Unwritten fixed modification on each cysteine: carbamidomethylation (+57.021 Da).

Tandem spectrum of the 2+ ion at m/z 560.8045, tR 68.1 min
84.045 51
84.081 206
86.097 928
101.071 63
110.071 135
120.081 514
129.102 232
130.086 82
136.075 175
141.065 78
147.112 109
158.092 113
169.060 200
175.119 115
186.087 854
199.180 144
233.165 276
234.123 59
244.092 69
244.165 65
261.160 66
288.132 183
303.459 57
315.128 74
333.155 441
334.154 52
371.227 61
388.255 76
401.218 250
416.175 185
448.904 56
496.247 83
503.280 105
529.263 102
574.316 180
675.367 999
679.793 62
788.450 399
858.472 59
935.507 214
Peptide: ANFITADQIK
Confidence: near certain
Molecular formula: C50H81N13O16; Explained intensity: 79%; Cleavages seen: 7 of 9; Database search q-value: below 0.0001; Protein: Bifunctional protein FolD (folD, A0ABN3ZBN6); Order not shown by the fragments: A1-N2, Q8-I9
Labelled peaks: {"y1": 147.112, "y3": 388.255, "y4": 503.280, "y5": 574.316, "y6": 675.367, "y7": 788.450, "y8": 935.507, "b2": 186.087, "b3": 333.155, "y1-H2O": 129.102, "y1-NH3": 130.086, "y3-NH3": 371.227, "b2-NH3": 169.060, "a2": 158.092, "int FI-CO": 233.165, "int DQ": 244.092, "int FI": 261.160, "int ADQ": 315.128, "int TADQ": 416.175, "immonium Q-NH3": 84.045, "immonium K-NH3": 84.081, "immonium L/I": 86.097, "immonium Q": 101.071, "immonium F": 120.081}

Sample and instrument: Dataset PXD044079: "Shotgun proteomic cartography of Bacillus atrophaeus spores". Organism(s): Bacillus atrophaeus ATCC 9372. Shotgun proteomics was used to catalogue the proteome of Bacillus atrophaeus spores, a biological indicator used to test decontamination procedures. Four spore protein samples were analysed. Sample details: strain: ATCC 9372; material: spores; extract: SDS-PAGE single band, trypsin digest. Digest: trypsin. Spectrometer: Q Exactive HF.